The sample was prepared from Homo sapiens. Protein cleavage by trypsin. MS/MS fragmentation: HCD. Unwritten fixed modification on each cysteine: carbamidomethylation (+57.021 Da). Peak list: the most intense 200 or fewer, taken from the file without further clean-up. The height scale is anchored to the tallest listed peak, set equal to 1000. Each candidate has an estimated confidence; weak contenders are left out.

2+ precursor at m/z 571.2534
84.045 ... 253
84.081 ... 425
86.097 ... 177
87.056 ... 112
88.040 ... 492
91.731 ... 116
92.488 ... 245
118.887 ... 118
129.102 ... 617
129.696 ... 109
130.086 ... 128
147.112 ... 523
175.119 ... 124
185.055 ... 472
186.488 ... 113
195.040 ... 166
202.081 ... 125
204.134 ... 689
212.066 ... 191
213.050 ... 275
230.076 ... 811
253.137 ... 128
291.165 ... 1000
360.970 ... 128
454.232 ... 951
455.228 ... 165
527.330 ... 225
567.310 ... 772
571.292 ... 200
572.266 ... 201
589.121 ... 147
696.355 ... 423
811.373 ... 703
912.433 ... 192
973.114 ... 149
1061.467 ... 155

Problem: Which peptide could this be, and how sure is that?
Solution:
#1 DNTN(deam)EIYSGK	secure

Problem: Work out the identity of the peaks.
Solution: 84.045 [imm(E-H2O)]; 84.081 [imm(K-NH3)]; 86.097 [imm(L/I)]; 87.056 [imm(N)]; 88.040 [a1+]; 129.102 [y1-H2O+]; 130.086 [y1-NH3+]; 147.112 [y1+]; 202.081 [a2+]; 204.134 [y2+]; 212.066 [b2-H2O+]; 213.050 [b2-NH3+]; 230.076 [b2+]; 291.165 [y3+]; 454.232 [y4+]; 567.310 [y5+]; 696.355 [y6+]; 811.373 [y7+]; 912.433 [y8+]

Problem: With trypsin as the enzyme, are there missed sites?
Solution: No site was missed.

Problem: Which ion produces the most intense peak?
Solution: The ion observed at m/z 291.165 is y3+. It represents the last 3 residues (SGK), charge 1+.